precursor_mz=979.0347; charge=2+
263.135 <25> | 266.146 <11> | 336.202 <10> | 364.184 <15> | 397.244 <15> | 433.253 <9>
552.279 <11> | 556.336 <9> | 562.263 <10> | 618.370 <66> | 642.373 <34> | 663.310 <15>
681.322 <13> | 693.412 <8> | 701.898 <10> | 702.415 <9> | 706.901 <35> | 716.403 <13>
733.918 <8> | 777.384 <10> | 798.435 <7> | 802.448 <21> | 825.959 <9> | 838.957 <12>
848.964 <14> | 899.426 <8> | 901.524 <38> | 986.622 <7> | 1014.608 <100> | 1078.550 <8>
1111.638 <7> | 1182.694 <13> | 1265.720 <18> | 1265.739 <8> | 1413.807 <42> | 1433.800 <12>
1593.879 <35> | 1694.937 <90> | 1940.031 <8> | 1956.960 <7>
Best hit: GKPHVVPSVLPATFYTPF
Confidence in the match: firm
Molecular formula: C96H141N21O23; Mass error: +2.0 ppm; Protein: Alpha-N-acetylgalactosaminide alpha-2,6-sialyltransferase 2 (St6galnac2, C0J8I2); Protein positions: 234-251; Species: Mus musculus; Neutral mass: 1956.055 Da; Cleavage: one end was not made by the enzyme; Stretches of unproven order: G1-V6, P7-S8, F14-Y15, P17-F18
Ions assigned:
m/z 263.14: y2
m/z 266.15: b3-NH3
m/z 336.20: int. HVV
m/z 364.18: y3
m/z 397.24: int. PSVL
m/z 433.25: int. PHVV
m/z 556.34: b11^2
m/z 618.37: b6
m/z 642.37: b13^2
m/z 681.32: int. PATFYT
m/z 706.90: b14-H2O^2
m/z 802.45: b8
m/z 838.96: b16-H2O^2
m/z 901.52: b9
m/z 1014.61: b10
m/z 1182.69: b12
m/z 1265.74: b13-H2O
m/z 1413.81: b14-NH3
m/z 1593.88: b15
m/z 1694.94: b16

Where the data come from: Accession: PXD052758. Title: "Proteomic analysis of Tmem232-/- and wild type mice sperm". Species sampled: Mus musculus. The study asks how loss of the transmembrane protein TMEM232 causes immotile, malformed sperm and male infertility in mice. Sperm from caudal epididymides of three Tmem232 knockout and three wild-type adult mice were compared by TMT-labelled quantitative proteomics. Conditions of this sample: material: sperm from caudal epididymis; time: 8 weeks old; multiplexed genotypes: Tmem232 knockout and wild type. Protein cleavage by trypsin. The experiment used timsTOF Pro as its mass spectrometer. Fragment peaks have been charge-reduced to 1+ wherever their charge could be determined.